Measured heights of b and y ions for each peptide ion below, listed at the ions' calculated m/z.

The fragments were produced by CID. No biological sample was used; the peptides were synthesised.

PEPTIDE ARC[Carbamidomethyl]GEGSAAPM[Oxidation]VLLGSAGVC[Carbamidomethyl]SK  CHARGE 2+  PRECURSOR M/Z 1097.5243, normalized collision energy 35
394.175 12 y3+
493.244 5 y4+
545.800 5 y11++
550.265 15 y5+
574.240 18 b5+
602.266 2 b12++
621.302 18 y6+
631.262 5 b6+
658.808 5 b13++
708.334 10 y7+
718.294 2 b7+
738.881 8 y15++
743.861 2 b15++
765.356 48 y8+
782.397 5 y16++
789.331 15 b8+
810.908 5 y17++
851.406 10 b18++
860.368 100 b9+
875.429 2 y18++
878.440 40 y9+
900.940 8 b19++
903.940 8 y19++
957.421 5 b10+
980.956 8 b20++
983.955 10 y20++
991.524 35 y10+
1024.472 32 b21++
1062.006 15 y21++
1090.593 5 y11+
1203.525 25 b12+
1316.609 52 b13+
1334.681 55 y13+
1405.718 15 y14+
1429.693 50 b14+
1476.755 5 y15+
1486.714 10 b15+
1573.746 12 b16+
1620.808 15 y17+
1644.783 15 b17+
1701.805 8 b18+
1800.873 18 b19+
1806.872 5 y19+
1966.903 2 y20+

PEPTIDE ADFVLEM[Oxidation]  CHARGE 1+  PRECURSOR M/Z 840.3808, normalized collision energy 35
295.096 8 y2+
334.140 6 b3+
408.180 41 y3+
433.208 14 b4+
507.248 10 y4+
546.292 39 b5+
654.317 12 y5+
675.335 100 b6+

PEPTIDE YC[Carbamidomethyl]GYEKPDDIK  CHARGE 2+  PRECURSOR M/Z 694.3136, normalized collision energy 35
260.197 33 y2+
324.101 8 b2+
375.224 6 y3+
381.123 6 b3+
490.251 1 y4+
532.767 8 y9++
544.186 3 b4+
564.719 1 b9++
587.304 23 y5+
612.782 18 y10++
621.261 2 b10++
673.229 10 b5+
715.398 15 y6+
801.324 8 b6+
844.441 11 y7+
1007.504 6 y8+
1013.403 13 b8+
1064.526 42 y9+
1128.430 100 b9+
1241.514 18 b10+

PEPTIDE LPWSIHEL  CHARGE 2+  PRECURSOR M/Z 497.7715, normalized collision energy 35
211.144 5 b2+
261.145 1 y2+
367.703 3 b6++
392.703 13 y6++
397.223 4 b3+
398.203 5 y3+
432.224 29 b7++
441.229 100 y7++
484.255 2 b4+
511.287 2 y4+
598.320 11 y5+
734.398 8 b6+
784.399 23 y6+
881.452 5 y7+

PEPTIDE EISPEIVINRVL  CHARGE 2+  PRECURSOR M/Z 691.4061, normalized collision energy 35
231.170 4 y2+
243.134 3 b2+
330.166 4 b3+
387.271 7 y3+
427.219 3 b4+
501.314 27 y4+
526.827 52 y9++
556.261 3 b5+
570.343 35 y10++
576.325 28 b10++
614.398 48 y5+
625.859 100 b11++
669.345 20 b6+
713.467 51 y6+
768.414 10 b7+
826.551 12 y7+
881.498 9 b8+
955.594 2 y8+
995.541 2 b9+
1052.646 32 y9+
1139.678 19 y10+
1151.642 7 b10+

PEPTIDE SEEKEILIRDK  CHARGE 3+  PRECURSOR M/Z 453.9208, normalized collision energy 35
147.113 5 y1+
217.082 25 b2+
262.140 3 y2+
266.166 8 y4++
322.708 20 y5++
346.124 7 b3+
358.677 3 b6++
379.250 28 y6++
415.219 21 b7++
418.241 20 y3+
443.771 9 y7++
474.219 8 b4+
507.819 23 y8++
531.325 67 y4+
549.811 10 b9++
572.340 100 y9++
603.262 25 b5+
607.325 62 b10++
636.862 10 y10++
644.409 33 y5+
716.346 35 b6+
757.493 8 y6+
829.430 8 b7+
886.536 7 y7+